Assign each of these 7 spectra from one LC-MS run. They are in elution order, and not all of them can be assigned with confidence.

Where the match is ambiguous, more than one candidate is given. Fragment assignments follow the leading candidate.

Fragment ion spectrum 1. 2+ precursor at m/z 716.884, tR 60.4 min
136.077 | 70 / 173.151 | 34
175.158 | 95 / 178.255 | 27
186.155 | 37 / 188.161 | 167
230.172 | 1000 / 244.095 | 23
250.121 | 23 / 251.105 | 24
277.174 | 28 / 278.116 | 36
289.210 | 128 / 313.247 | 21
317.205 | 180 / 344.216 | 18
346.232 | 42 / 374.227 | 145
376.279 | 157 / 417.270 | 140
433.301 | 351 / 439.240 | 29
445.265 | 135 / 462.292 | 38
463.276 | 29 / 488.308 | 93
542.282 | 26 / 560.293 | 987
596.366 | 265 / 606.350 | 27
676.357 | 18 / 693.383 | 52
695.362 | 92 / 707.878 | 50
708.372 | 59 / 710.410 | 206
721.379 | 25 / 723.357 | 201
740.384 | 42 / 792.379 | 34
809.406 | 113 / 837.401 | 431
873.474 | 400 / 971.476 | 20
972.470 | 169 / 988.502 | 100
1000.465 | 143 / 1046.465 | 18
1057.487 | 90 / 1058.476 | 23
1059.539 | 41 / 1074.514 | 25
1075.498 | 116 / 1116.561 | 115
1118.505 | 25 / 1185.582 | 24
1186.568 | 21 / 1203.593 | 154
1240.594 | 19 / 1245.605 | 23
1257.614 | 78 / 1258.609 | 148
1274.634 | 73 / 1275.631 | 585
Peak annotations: 136.077 = immonium Y, 230.172 = whole tag, 244.095 = internal GAD, 250.121 = internal YN-CO, 278.116 = internal YN, 289.210 = a1, 317.205 = b1, 346.232 = a2, 374.227 = b2, 376.279 = y1, 417.270 = a3, 433.301 = y2, 445.265 = b3, 542.282 = b4-H2O, 560.293 = b4, 596.366 = y3, 693.383 = y4-NH3, 695.362 = a5, 707.878 = precursor-H2O^2, 708.372 = precursor-NH3^2, 710.410 = y4, 723.357 = b5, 809.406 = a6, 837.401 = b6, 873.474 = y5, 971.476 = y6-NH3, 972.470 = a7, 988.502 = y6, 1000.465 = b7, 1057.487 = b8, 1059.539 = y7, 1116.561 = y8
ID: [TMT6plex]-SGADYNYGK[TMT6plex]
Probability correct: 0.99
Monoisotopic mass: 1431.7400 Da
Intensity explained: 74%
Protein match: Extracellular solute-binding protein family 5 (Dhaf_0337, B8G0Y5)

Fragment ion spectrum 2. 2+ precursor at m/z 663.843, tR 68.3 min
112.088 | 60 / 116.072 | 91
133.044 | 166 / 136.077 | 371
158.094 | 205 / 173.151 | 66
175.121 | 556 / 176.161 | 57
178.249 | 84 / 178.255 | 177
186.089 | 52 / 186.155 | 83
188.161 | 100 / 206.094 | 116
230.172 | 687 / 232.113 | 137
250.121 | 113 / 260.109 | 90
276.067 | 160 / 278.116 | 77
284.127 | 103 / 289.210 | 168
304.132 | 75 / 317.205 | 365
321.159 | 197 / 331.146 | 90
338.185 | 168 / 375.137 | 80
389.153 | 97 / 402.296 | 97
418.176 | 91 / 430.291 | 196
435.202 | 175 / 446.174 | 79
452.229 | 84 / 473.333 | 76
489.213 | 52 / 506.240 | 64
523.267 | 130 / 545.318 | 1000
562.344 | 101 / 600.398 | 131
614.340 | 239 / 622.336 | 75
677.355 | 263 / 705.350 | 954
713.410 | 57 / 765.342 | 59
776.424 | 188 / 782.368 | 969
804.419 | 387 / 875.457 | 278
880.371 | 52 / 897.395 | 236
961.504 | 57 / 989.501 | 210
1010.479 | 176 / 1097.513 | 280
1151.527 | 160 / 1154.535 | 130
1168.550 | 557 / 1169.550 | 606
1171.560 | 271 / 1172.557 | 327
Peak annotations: 112.088 = immonium R-NH3, 133.044 = immonium C(cam), 136.077 = immonium Y, 158.094 = y1-NH3, 175.121 = y1, 186.089 = internal AN, 230.172 = whole tag, 232.113 = internal C[Carbamidomethyl]V-CO, 250.121 = internal NY-CO, 260.109 = internal C[Carbamidomethyl]V, 276.067 = internal DC[Carbamidomethyl], 278.116 = internal NY, 289.210 = a1, 317.205 = b1, 321.159 = y2-NH3, 331.146 = internal C[Carbamidomethyl]VA, 338.185 = y2, 375.137 = internal DC[Carbamidomethyl]V, 389.153 = internal IDC[Carbamidomethyl], 402.296 = a2, 430.291 = b2, 435.202 = y3-NH3, 446.174 = internal DC[Carbamidomethyl]VA, 452.229 = y3, 506.240 = y4-NH3, 523.267 = y4, 545.318 = b3, 622.336 = y5, 677.355 = a4, 705.350 = b4, 765.342 = y6-NH3, 776.424 = a5, 782.368 = y6, 804.419 = b5, 875.457 = b6, 880.371 = y7-NH3, 897.395 = y7, 961.504 = a7, 989.501 = b7, 1010.479 = y8
ID: [TMT6plex]-SIDC[Carbamidomethyl]VANYR
Probability correct: 0.99
Monoisotopic mass: 1325.6601 Da
Intensity explained: 70%
Protein match: ATPase AAA-type core domain-containing protein (Dhaf_4680, B8FXS6)

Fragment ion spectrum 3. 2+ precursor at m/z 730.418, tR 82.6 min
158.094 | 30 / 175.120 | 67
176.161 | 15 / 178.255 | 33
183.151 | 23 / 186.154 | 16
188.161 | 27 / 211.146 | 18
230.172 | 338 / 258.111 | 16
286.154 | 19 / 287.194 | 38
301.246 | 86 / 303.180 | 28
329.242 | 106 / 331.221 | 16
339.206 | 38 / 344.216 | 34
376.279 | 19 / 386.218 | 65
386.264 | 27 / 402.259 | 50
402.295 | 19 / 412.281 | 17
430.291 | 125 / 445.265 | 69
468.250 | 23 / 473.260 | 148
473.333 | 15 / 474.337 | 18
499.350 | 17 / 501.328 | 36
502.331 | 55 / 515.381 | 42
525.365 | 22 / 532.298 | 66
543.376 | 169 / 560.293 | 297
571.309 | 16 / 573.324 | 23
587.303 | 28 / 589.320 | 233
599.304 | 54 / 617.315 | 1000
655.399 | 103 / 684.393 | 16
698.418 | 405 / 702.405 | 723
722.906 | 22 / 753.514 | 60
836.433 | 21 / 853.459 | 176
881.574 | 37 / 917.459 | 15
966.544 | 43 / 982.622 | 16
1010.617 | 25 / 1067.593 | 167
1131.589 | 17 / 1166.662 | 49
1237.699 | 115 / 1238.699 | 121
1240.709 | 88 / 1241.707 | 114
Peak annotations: 158.094 = y1-NH3, 175.120 = y1, 230.172 = whole tag, 286.154 = y3-NH3, 301.246 = a1, 303.180 = y3, 329.242 = b1, 386.218 = y4-CH4SO, 402.295 = a2, 412.281 = b2-H2O, 430.291 = b2, 515.381 = a3, 525.365 = b3-H2O, 543.376 = b3, 698.418 = precursor-CH4SO^2, 753.514 = b5, 853.459 = y8-CH4SO, 881.574 = b6, 917.459 = y8, 966.544 = y9-CH4SO, 982.622 = a7, 1010.617 = b7, 1067.593 = y10-CH4SO, 1131.589 = y10
ID: [TMT6plex]-VTLPLQEM[Oxidation]GAR
Probability correct: 0.90
Monoisotopic mass: 1458.8067 Da
Intensity explained: 35%
Protein match: 3-phosphoshikimate 1-carboxyvinyltransferase (aroA, B8G2R0)

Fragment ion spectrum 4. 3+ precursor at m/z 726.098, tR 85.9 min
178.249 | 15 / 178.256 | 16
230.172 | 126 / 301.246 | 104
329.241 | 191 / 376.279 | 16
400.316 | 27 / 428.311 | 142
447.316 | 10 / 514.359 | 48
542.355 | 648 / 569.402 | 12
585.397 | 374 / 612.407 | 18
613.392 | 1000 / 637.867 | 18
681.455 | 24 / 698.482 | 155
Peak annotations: 230.172 = whole tag, 376.279 = y1, 447.316 = y2, 637.867 = b7^2
ID: [TMT6plex]-EGLK[TMT6plex]WSDGSPLTAK[TMT6plex]
Probability correct: 0.60
Next best: none of these [0.40]

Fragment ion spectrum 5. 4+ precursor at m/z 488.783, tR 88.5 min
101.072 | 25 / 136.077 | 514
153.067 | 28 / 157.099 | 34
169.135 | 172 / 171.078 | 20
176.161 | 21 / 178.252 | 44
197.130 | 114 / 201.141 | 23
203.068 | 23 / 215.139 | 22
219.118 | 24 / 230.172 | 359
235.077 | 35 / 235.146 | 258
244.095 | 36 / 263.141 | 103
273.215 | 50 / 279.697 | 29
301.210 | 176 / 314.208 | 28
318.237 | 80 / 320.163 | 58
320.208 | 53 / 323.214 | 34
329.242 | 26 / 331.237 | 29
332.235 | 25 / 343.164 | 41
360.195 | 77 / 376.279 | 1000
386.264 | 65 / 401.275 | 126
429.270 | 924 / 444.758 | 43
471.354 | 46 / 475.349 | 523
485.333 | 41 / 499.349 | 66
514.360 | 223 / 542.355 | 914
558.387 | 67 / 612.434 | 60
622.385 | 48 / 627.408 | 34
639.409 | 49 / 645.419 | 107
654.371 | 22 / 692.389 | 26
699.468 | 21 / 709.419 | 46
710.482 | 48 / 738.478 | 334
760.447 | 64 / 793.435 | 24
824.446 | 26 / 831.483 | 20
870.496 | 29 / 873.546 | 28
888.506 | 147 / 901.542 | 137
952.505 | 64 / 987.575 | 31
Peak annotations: 101.072 = immonium Q, 136.077 = immonium Y, 157.099 = internal VG, 169.135 = internal PV-CO, 197.130 = internal PV, 203.068 = internal DS, 230.172 = whole tag, 235.077 = internal SM[Oxidation], 235.146 = internal VY-CO, 244.095 = internal GAD, 263.141 = internal VY, 273.215 = a1, 301.210 = b1, 320.163 = internal YVG, 343.164 = internal VGAD, 360.195 = internal PVY, 376.279 = y1, 401.275 = a2, 429.270 = b2, 475.349 = y2, 514.360 = a3, 542.355 = b3, 558.387 = y3-CH4SO, 622.385 = y3, 639.409 = b4, 645.419 = y4-CH4SO, 692.389 = y4-NH3, 709.419 = y4, 710.482 = a5, 738.478 = b5, 760.447 = y5-CH4SO, 824.446 = y5, 831.483 = y6-CH4SO, 873.546 = a6, 888.506 = y7-CH4SO, 901.542 = b6, 952.505 = y7, 987.575 = y8-CH4SO
ID: [TMT6plex]-AQIPVYVGADSM[Oxidation]VK[TMT6plex]
Probability correct: 0.99
Monoisotopic mass: 1951.0854 Da
Intensity explained: 88%
Protein match: ABC transporter substrate-binding protein (Dhaf_4553, B8FWQ6)

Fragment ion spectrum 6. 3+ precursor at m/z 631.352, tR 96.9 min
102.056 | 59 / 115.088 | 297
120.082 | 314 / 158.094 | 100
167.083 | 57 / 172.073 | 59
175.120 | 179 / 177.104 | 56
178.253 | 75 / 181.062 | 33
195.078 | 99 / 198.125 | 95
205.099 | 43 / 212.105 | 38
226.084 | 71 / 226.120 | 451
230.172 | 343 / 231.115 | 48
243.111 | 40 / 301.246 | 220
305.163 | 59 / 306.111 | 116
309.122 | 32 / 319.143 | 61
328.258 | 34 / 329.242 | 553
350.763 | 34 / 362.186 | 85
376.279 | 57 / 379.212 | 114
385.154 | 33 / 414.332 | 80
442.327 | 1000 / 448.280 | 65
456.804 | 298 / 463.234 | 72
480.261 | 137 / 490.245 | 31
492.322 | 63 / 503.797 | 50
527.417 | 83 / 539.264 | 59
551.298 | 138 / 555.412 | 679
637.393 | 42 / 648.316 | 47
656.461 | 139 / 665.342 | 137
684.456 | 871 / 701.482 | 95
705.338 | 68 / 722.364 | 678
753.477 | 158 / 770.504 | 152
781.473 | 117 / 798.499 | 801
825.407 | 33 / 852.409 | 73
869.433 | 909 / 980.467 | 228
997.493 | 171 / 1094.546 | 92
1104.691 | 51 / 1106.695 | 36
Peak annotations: 102.056 = immonium E, 120.082 = immonium F, 158.094 = y1-NH3, 172.073 = internal GN, 175.120 = y1, 177.104 = internal FG-CO, 198.125 = internal PQ-CO, 205.099 = internal FG, 212.105 = internal NP, 226.120 = internal PQ, 230.172 = whole tag, 243.111 = internal GNA, 301.246 = a1, 305.163 = y2-NH3, 319.143 = internal FGN, 329.242 = b1, 362.186 = y3-NH3, 379.212 = y3, 414.332 = a2, 442.327 = b2, 463.234 = y4-NH3, 480.261 = y4, 490.245 = y9-H2O^2, 527.417 = a3, 539.264 = y10-NH3^2, 551.298 = y5, 555.412 = b3, 648.316 = y6-NH3, 656.461 = a4, 665.342 = y6, 684.456 = b4, 705.338 = y7-NH3, 722.364 = y7, 770.504 = a5, 781.473 = b5-NH3, 798.499 = b5, 852.409 = y8-NH3, 869.433 = y8, 980.467 = y9-NH3, 997.493 = y9, 1094.546 = y10
ID: [TMT6plex]-VLIENPQFGNATGFR
Probability correct: 0.99
Monoisotopic mass: 1891.0155 Da
Intensity explained: 84%
Protein match: Uncharacterized protein (Dhaf_3280, B8G2E8)

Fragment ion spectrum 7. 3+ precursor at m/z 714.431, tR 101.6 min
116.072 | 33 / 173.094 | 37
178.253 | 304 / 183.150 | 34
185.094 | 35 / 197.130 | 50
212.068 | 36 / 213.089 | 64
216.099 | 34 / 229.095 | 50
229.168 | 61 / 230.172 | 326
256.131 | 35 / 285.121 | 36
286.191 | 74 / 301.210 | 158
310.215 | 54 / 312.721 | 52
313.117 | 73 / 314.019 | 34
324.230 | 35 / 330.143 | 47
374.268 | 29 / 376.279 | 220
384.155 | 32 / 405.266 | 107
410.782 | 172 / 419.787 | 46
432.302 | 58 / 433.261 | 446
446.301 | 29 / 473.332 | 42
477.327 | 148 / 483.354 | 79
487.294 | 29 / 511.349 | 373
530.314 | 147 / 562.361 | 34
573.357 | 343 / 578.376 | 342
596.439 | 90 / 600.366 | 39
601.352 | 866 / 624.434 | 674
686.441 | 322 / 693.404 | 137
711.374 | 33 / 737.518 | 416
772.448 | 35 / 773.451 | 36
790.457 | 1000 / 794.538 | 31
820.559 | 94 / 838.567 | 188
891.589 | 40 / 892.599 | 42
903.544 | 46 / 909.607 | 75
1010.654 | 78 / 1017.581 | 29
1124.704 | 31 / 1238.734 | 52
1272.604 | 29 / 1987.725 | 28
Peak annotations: 173.094 = internal TA, 185.094 = internal PD-CO, 213.089 = internal PD, 216.099 = internal TN, 229.095 = internal NN, 230.172 = whole tag, 301.210 = b1, 324.230 = internal PIL, 330.143 = internal TNN, 376.279 = y1, 477.327 = y2, 483.354 = a3, 511.349 = b3, 578.376 = y3, 596.439 = a4, 624.434 = b4, 693.404 = y4, 737.518 = b5, 772.448 = y5-H2O, 790.457 = y5, 820.559 = b6-H2O, 838.567 = b6, 891.589 = b7-H2O, 892.599 = b7-H2O iso1, 903.544 = y6, 909.607 = b7, 1010.654 = b8, 1017.581 = y7, 1124.704 = b9, 1238.734 = b10
ID: [TMT6plex]-APILLTATNNLPDTTK[TMT6plex]
Probability correct: 0.99
Monoisotopic mass: 2140.2509 Da
Intensity explained: 57%
Protein match: Putative cell wall binding repeat 2-containing protein (Dhaf_4160, B8FTS6)

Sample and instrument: Sample from Desulfitobacterium hafniense DCB-2. The sample: strain: DCB-2; material: cells; extract: OFF-Gel peptide fraction; fraction: 06. The digest was prepared with trypsin. Fragmentation was carried out by HCD, with Orbitrap Fusion Lumos as the instrument.